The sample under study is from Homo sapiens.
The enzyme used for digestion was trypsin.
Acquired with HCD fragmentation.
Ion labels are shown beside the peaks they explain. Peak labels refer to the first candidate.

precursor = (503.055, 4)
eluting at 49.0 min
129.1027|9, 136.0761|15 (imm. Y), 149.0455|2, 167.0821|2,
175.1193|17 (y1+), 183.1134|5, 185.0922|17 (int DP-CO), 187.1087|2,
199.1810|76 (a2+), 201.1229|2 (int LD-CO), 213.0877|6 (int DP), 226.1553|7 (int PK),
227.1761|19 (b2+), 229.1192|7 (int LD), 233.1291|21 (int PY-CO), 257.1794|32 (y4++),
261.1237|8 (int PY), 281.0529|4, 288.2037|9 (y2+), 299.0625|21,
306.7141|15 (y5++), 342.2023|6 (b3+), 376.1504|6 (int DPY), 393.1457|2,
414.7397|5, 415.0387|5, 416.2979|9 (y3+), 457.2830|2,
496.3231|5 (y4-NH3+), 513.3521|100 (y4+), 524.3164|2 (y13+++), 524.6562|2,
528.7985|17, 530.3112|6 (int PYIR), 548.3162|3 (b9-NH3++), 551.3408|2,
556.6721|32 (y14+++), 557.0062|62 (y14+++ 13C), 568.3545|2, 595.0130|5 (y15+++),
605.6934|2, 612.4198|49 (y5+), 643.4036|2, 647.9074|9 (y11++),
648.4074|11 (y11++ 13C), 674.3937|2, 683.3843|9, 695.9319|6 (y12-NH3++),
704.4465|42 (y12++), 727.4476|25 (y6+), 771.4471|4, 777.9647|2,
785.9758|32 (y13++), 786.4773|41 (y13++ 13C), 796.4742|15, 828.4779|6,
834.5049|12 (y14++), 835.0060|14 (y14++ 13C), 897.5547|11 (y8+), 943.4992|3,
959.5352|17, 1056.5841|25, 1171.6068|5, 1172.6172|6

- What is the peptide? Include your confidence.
  LLDPYIRIQGLDVPKLR
Probability: 0.99

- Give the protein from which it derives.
  Oncostatin-M (OSM, P13725), residues 55 to 71.